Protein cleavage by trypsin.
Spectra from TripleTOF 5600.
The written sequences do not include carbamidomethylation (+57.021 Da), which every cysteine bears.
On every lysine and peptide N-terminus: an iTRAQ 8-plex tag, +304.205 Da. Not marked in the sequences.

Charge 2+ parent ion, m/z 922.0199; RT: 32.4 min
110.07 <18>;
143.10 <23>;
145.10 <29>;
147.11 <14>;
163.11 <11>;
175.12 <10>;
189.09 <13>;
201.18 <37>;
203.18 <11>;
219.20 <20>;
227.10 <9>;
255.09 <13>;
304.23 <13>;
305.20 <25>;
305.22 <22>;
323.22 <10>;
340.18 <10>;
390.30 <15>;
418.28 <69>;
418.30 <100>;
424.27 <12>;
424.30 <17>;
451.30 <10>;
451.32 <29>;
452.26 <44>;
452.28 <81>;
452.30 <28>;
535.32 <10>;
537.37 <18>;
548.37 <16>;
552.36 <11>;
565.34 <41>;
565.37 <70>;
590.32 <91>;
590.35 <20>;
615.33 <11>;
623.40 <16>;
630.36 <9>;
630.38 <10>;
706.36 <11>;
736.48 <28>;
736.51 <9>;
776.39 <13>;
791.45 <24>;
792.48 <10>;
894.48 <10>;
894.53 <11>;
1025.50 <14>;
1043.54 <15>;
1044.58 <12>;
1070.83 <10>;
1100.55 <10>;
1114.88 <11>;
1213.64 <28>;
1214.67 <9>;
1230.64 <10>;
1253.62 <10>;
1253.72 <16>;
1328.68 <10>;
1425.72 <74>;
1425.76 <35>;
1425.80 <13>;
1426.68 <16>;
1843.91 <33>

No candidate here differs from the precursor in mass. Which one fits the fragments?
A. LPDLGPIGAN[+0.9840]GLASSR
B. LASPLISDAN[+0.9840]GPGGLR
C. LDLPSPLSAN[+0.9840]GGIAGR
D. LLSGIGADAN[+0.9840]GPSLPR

Candidate A.

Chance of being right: 0.98
Matched peaks: 175.12: y1, 390.30: a1, 418.30: b1, 590.32: y6, 630.38: b3, 776.39: y8, 1043.54: y11, 1100.55: y12, 1213.64: y13, 1253.72: b10, 1328.68: y14, 1425.72: y15